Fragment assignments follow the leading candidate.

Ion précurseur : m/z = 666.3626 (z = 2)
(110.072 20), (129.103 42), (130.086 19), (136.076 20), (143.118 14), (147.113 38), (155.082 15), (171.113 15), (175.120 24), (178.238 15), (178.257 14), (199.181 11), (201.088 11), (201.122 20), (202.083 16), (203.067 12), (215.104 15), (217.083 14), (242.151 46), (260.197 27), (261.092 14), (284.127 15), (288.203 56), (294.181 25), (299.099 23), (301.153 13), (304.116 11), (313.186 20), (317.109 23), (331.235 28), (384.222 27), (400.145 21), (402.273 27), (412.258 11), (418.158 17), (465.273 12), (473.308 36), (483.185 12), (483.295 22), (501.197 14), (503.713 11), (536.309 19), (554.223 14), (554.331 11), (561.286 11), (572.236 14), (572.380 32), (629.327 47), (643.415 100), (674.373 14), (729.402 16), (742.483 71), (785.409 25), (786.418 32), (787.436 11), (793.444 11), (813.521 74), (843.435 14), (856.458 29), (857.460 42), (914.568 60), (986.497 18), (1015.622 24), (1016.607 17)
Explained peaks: 147.113 is y1 +K, 260.197 is y2 +L, 331.235 is y3 +A, 402.273 is y4 +A, 473.308 is y5 +A, 572.380 is y6 +V, 643.415 is y7 +A, 742.483 is y8 +V, 813.521 is y9 +A, 914.568 is y10 +T, 1015.622 is y11 +T, 202.083 is b3 +GGS, 317.109 is b4 +D, 418.158 is b5 +T, 129.103 is y1-H2O, 130.086 is y1-NH3, 299.099 is b4-H2O, 400.145 is b5-H2O, 501.197 is b6-H2O, 572.236 is b7-H2O, 143.118 is int AV-CO, 171.113 is int AV, 203.067 is int SD, 217.083 is int DT, 242.151 is int AVA, 304.116 is int SDT, 313.186 is int AVAA
Interpretation: GGSDTTAVAVAAALK, probability 99%
PTMs: none | Chemical formula: C56H98N16O21 | Matched intensity: 54% | Cleavages seen: 12 of 14 | Observed mass: 1330.711 Da

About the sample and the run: This sample is of Moorella thermoacetica ATCC 39073 origin. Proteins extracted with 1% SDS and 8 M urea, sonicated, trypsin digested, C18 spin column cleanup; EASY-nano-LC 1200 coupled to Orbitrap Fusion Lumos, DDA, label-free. Conditions of this sample: strain: ATCC 39073. Proteins were cut into peptides with trypsin. The peptide ions were fragmented by HCD; the mass spectrometer was Orbitrap Fusion Lumos.